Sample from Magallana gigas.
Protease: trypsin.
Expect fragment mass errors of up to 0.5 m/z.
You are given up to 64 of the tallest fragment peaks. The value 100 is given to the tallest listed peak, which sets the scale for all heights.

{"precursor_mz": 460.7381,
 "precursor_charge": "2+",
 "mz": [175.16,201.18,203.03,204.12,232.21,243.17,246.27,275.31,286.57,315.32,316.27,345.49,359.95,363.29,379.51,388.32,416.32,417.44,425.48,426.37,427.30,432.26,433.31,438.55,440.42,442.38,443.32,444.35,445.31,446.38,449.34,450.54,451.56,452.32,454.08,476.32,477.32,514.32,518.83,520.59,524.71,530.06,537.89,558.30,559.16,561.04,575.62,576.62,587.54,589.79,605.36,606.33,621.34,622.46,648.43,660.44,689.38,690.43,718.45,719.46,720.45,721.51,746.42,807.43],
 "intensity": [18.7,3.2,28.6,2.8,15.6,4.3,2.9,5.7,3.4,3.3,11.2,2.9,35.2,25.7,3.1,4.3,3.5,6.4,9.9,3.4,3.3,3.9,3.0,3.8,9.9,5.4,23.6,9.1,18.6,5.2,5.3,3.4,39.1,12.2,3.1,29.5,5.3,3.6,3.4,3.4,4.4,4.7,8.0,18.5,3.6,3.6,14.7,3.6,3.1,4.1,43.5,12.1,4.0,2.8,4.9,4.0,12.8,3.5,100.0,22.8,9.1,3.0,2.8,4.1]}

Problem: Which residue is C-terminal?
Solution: That is arginine (R).

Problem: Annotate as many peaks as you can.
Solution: y2 +GR (232.21); y3 +M (363.29); y4 +L (476.32); y5 +E (605.36); y6 +L (718.45); y6++ (359.95); y7++ +M (425.48); b2 +AM (203.03); b3 +L (316.27); b4 +E (445.31); b5 +L (558.30); b6 +M (689.38); b7 +G (746.42); y1 or a2 (175.16); prec-H2O++ (451.56); b4 isotope (446.38); y4 isotope (477.32); b5 isotope (559.16); y5 isotope (606.33); b6 isotope (690.43); y6 isotope (719.46)

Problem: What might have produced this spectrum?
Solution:
#1 AMLELMGR: near certain, 99%